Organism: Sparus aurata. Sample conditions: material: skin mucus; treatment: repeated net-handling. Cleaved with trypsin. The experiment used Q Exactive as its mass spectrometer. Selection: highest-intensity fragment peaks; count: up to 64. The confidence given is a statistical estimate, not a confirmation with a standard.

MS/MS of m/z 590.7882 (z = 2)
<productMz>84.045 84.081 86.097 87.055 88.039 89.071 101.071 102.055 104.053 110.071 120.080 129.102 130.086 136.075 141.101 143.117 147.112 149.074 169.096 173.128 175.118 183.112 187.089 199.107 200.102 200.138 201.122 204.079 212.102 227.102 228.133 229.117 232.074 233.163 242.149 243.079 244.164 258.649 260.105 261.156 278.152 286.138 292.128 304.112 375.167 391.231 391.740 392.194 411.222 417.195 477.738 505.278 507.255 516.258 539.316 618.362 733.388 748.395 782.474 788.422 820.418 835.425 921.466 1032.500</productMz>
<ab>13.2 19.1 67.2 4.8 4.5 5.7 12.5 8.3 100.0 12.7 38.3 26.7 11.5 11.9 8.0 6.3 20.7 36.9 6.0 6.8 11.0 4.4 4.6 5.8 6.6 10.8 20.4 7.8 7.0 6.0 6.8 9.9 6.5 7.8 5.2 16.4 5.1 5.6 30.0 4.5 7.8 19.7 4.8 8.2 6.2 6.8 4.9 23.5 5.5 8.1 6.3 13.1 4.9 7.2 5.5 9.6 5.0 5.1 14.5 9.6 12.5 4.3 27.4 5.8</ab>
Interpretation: MQTSDIINMK
Chance of being right: 0.99
Modifications: none
Elemental formula: C48H85N13O17S2
Precursor mass error: -0.8 ppm
Cleavages seen: 8 of 9
Species: Sparus aurata
Stretches of unproven order: M1-Q2
Marked peaks: Imm-Q-NH3 at 84.05, Imm-K-NH3 at 84.08, Imm-L/I at 86.10, Imm-N at 87.06, Imm-D at 88.04, Imm-Q at 101.07, Imm-M at 104.05, y1-H2O at 129.10, y1-NH3 at 130.09, y1 at 147.11, IN-CO internal at 200.14, DI-CO internal at 201.12, IN internal at 228.13, DI internal at 229.12, b2-NH3 at 243.08, b2 at 260.11, y2 at 278.15, TSD internal at 304.11, y3-NH3 at 375.17, y3 at 392.19, TSDI internal at 417.20, y4 at 505.28, y9-H2O++ at 516.26, y5 at 618.36, y6 at 733.39, y7 at 820.42, y8 at 921.47, y9-NH3 at 1032.50